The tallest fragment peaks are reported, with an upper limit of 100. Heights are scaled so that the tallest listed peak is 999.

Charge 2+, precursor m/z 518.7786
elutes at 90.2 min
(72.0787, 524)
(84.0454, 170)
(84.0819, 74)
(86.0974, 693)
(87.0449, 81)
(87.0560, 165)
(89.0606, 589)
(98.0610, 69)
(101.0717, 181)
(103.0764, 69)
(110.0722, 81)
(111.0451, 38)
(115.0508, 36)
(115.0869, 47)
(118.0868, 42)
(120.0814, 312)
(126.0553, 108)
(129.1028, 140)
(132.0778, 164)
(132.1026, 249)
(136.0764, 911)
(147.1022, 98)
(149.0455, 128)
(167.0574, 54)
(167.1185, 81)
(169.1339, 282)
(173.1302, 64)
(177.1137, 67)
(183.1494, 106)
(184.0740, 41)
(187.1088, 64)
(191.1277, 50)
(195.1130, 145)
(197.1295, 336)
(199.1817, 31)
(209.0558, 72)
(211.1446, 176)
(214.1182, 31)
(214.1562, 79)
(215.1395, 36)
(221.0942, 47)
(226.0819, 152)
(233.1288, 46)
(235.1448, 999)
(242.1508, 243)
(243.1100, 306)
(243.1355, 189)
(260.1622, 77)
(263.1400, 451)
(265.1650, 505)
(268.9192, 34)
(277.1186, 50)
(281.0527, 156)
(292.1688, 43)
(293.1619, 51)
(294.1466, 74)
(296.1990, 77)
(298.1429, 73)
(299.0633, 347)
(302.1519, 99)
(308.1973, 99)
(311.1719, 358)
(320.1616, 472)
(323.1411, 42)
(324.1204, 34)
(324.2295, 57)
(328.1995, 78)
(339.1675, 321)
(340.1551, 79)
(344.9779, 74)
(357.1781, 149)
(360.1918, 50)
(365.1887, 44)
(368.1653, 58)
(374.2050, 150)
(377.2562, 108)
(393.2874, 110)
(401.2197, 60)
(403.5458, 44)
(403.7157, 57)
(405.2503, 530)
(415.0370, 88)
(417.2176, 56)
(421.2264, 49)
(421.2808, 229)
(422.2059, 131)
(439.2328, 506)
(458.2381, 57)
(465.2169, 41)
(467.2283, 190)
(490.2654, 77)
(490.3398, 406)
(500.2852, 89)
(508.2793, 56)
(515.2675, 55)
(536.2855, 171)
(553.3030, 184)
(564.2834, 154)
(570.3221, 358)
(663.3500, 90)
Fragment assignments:
235.1448 a2
136.0764 immonium Y
86.0974 immonium L/I
439.2328 a4
320.1616 b3
263.1400 b2
570.3221 y5
311.1719 int PVN
120.0814 immonium F
132.1026 y1
242.1508 y2-18
467.2283 b4
243.1355 y2-17
553.3030 y5-17
101.0717 immonium Q
536.2855 a5
84.0454 immonium Q-17
87.0560 immonium N
564.2834 b5
374.2050 y3
357.1781 y3-17
302.1519 b3-18
663.3500 b6
260.1622 y2
401.2197 int GFPV
458.2381 int FPVN
292.1688 a3
465.2169 int YGFP
Best match: VYGFPVNQL
Confidence: 99%
PTMs: none | Calculated mass: 1035.5389 Da | Precursor mass error: +3.6 ppm | Backbone bonds with an ion: 7 of 8 | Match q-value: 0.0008 | Taxon: Homo sapiens | Neutral mass: 1035.543 Da

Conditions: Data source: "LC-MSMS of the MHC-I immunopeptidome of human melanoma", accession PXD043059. The sample analysed here came from Homo sapiens. Sample details: extract: MHC class I immunoprecipitated peptides. The analysis was done without digesting the sample with a protease. The instrument used was orbitrap.